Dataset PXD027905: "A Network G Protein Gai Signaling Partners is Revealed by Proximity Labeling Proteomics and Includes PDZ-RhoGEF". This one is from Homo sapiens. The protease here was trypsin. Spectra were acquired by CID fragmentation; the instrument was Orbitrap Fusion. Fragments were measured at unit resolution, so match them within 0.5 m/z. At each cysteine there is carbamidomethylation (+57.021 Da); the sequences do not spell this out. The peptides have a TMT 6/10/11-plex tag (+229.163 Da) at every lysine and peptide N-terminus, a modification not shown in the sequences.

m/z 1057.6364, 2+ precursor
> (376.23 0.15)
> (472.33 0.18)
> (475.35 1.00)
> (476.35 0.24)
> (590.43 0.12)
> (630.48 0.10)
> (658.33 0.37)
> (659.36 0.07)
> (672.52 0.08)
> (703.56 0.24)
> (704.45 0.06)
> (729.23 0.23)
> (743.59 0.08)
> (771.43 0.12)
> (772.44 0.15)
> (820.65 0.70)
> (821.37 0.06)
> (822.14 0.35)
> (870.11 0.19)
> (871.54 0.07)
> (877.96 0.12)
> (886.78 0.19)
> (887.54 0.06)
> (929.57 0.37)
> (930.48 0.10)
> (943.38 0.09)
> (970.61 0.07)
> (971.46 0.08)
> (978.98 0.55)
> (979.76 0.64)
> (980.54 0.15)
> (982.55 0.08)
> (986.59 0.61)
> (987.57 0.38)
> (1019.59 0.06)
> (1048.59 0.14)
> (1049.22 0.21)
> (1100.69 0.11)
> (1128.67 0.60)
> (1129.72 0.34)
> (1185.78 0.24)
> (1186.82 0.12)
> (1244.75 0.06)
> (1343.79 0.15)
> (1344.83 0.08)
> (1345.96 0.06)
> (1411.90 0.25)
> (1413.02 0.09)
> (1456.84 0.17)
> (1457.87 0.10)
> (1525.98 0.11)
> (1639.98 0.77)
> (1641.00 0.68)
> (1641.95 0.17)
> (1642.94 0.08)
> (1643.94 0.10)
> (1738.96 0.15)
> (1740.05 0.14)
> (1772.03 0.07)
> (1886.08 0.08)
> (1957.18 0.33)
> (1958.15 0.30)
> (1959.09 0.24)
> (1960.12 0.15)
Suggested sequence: LEGELKGPELDVK [99%]
PTMs: only the fixed ones; Chemical formula: C87[13C]12H167N18[15N]3O28; Theoretical neutral mass: 2113.2603 Da; Precursor mass error: -1.0 ppm; Cleavages seen: 10 of 12; Protein: Neuroblast differentiation-associated protein AHNAK (AHNAK, Q09666); Measured neutral mass: 2113.258 Da; Order taken from the database: G3-E4, P8-E9
Ion assignments:
ion	m/z
y(2)	475.35
b(11)	1639.98
b(11)^2	820.65
b(11) M+1	1641.00
y(7)	986.59
b(6)	1128.67
y(7) M+1	987.57
y(6)	929.57
b(4)	658.33
y(11)^2	822.14
b(6) M+1	1129.72
b(9)	1411.90
b(7)	1185.78
y(4)	703.56
y(2) M+1	476.35
y(9)^2	729.23
b(12)^2	870.11
y(12)^2	886.78
b(2)	472.33
y(9)	1456.84
y(8)	1343.79
b(12)	1738.96
y(1)	376.23
prec-H2O^2	1048.59
b(12) M+1	1740.05
b(5)	771.43
y(3)	590.43
b(7) M+1	1186.82
a(6)	1100.69
a(4)	630.48
y(6) M+1	930.48
y(9) M+1	1457.87
b(9) M+1	1413.02
y(8)^2	672.52
y(8) M+1	1344.83
a(5)	743.59
y(12)	1772.03
b(4) M+1	659.36
y(4) M+1	704.45